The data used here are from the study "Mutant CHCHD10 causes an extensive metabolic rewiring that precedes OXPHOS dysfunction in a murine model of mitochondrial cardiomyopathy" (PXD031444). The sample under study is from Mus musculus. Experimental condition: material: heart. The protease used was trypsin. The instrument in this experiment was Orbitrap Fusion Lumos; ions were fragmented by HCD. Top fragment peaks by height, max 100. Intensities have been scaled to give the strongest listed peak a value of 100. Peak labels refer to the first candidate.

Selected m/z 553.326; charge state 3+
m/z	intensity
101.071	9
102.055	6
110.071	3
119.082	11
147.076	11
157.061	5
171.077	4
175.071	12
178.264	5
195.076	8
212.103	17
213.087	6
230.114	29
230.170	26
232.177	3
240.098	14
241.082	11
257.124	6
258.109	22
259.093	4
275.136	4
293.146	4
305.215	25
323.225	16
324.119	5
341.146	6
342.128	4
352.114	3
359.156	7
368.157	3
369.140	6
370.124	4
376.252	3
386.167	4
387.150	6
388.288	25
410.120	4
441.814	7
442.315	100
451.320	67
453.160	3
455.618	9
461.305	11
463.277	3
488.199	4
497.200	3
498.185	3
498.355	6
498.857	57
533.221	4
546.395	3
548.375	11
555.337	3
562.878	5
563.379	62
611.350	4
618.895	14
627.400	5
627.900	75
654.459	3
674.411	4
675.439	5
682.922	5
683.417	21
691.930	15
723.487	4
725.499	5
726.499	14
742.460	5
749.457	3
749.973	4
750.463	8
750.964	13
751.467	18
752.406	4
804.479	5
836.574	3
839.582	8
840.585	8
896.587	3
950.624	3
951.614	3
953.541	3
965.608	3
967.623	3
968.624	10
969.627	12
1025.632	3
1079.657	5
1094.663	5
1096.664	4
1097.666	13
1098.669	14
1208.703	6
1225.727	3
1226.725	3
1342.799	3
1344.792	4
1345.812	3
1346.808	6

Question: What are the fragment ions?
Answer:
y1: 451.32
y2^2: 442.32
y3^2: 498.86
y4^2: 563.38
y5^2: 627.90
y6^2: 691.93
y7^2: 742.46
b2: 175.07
b5: 533.22
y5-18^2: 618.90
y6-18^2: 682.92
y6-17^2: 683.42
b2-18: 157.06
b3-18: 258.11
b4-18: 386.17
b4-17: 387.15
a2: 147.08
TQ-18 internal: 212.10
TQ internal: 230.11
EE-18 internal: 241.08
EE internal: 259.09
TQE-18 internal: 341.15
TQE internal: 359.16
TQEE internal: 488.20
IK[TMTpro] internal: 546.40
EIK[TMTpro] internal: 675.44
EEIK[TMTpro] internal: 804.48
imm Q: 101.07
imm E: 102.06
tag ion: 305.22

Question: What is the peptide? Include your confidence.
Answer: SSTQEEIK[TMTpro]K[TMTpro]
Estimated probability: 0.99
Alternative assignments: n/a

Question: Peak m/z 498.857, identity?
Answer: m/z 498.857 represents y3^2, namely the last 3 residues (IKK), charge 2+.

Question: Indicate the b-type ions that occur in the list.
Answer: b2 and b5.

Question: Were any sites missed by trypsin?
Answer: 1, on the C-terminal side of K8.